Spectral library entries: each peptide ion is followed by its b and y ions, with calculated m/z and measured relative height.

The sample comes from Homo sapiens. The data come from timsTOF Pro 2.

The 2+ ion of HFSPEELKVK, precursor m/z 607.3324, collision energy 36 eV
[246.181, 1.00] <y2>
[727.305, 0.49] <b6>
[840.389, 0.45] <b7>
[487.360, 0.44] <y4>
[929.530, 0.40] <y8>
[285.135, 0.38] <b2>
[745.445, 0.38] <y6>
[842.498, 0.37] <y7>
[968.484, 0.35] <b8>
[1076.599, 0.21] <y9>

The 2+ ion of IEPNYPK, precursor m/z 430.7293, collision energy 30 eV
[618.325, 1.00] <y5>
[407.229, 0.65] <y3>
[244.166, 0.63] <y2>
[747.367, 0.44] <y6>
[521.272, 0.27] <y4>

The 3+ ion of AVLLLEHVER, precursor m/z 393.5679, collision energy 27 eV
[304.162, 1.00] <y2>
[403.230, 0.93] <y3>
[448.253, 0.73] <y7^2>
[782.416, 0.73] <y6>
[391.711, 0.72] <y6^2>
[540.289, 0.65] <y4>
[895.500, 0.58] <y7>
[669.331, 0.33] <y5>
[335.169, 0.08] <y5^2>

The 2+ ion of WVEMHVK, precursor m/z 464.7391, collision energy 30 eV
[643.323, 1.00] <y5>
[742.392, 0.63] <y6>
[415.198, 0.50] <b3>
[683.297, 0.47] <b5>
[383.240, 0.39] <y3>
[782.365, 0.28] <b6>
[514.281, 0.26] <y4>

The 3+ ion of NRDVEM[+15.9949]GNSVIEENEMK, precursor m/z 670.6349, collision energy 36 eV
[510.214, 1.00] <b9^2>
[614.289, 0.99] <b5>
[745.333, 0.85] <b13^2>
[892.408, 0.82] <y7>
[763.329, 0.76] <y13^2>
[818.346, 0.72] <b7>
[485.247, 0.68] <b4>
[521.239, 0.63] <y4>
[650.281, 0.63] <y5>
[559.748, 0.58] <b10^2>
[1118.490, 0.58] <b10>
[802.354, 0.54] <b14^2>
[932.389, 0.53] <b8>
[466.698, 0.50] <b8^2>
[386.178, 0.47] <b3>
[616.290, 0.47] <b11^2>
[1078.509, 0.44] <y9>
[1019.421, 0.41] <b9>
[779.324, 0.40] <y6>
[761.325, 0.35] <b6>
[991.477, 0.21] <y8>
[1249.573, 0.11] <y11>

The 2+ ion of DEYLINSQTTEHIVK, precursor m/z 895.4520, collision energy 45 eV
[246.181, 1.00] <y2>
[408.140, 0.98] <b3>
[521.224, 0.92] <b4>
[634.308, 0.75] <b5>
[245.077, 0.74] <b2>
[496.324, 0.65] <y4>
[827.462, 0.62] <y7>
[1545.827, 0.55] <y13>
[955.521, 0.53] <y8>
[1042.553, 0.52] <y9>
[835.383, 0.51] <b7>
[1269.680, 0.48] <y11>
[726.414, 0.46] <y6>
[1156.596, 0.45] <y10>
[748.351, 0.41] <b6>
[359.265, 0.38] <y3>
[1165.537, 0.37] <b10>
[625.367, 0.30] <y5>
[1544.723, 0.17] <b13>
[1382.764, 0.14] <y12>

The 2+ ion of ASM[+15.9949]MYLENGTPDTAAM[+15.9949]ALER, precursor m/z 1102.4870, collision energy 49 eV
[437.152, 1.00] <b4>
[488.283, 0.95] <y4>
[878.440, 0.88] <y8>
[1013.407, 0.70] <b9>
[1248.589, 0.68] <y12>
[304.162, 0.58] <y2>
[713.300, 0.58] <b6>
[1362.632, 0.49] <y13>
[777.392, 0.47] <y7>
[635.318, 0.45] <y5>
[1090.520, 0.41] <y10>
[1604.758, 0.40] <y15>
[1498.619, 0.36] <b14>
[1191.567, 0.35] <y11>
[1114.454, 0.33] <b10>
[600.216, 0.26] <b5>